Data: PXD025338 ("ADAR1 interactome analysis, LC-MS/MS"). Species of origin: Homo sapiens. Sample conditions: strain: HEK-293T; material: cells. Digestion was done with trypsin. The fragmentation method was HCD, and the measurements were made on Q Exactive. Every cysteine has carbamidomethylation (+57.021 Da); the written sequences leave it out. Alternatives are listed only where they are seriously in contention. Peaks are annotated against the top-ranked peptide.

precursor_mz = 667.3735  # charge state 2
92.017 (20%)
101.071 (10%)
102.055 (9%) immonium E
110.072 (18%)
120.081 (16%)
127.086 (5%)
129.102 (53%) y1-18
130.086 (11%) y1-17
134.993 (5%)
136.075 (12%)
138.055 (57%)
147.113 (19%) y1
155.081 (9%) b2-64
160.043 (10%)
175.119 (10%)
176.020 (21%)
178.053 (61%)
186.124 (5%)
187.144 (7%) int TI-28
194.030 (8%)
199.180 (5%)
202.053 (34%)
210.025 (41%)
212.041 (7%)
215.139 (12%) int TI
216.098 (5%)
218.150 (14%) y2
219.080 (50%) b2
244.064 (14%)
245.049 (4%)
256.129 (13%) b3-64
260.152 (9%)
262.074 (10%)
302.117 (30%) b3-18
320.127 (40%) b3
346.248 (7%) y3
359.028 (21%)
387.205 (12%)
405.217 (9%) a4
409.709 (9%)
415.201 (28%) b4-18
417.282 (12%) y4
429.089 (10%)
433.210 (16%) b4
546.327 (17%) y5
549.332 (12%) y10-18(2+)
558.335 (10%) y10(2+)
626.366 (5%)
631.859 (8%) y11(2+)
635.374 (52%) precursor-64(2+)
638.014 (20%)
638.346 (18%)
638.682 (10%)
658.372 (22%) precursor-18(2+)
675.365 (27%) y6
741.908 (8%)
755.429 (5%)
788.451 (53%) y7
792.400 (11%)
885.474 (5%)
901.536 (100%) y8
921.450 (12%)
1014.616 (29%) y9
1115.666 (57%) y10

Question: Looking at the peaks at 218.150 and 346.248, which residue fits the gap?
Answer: The gap amounts to 128.098; the matching residue is lysine (K) at residue mass 128.095.

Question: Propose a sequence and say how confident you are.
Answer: AM(ox)TILLEEAKAK - very strong

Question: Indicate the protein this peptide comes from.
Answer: Double-stranded RNA-specific adenosine deaminase (ADAR, P55265), residues 565 to 576.

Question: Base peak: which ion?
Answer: m/z 901.536, ion y8, the last 8 residues (LLEEAKAK), charge 1+.

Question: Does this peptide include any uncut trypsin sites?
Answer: 1 altogether: after K10.

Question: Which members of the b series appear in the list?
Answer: b2, b3 and b4.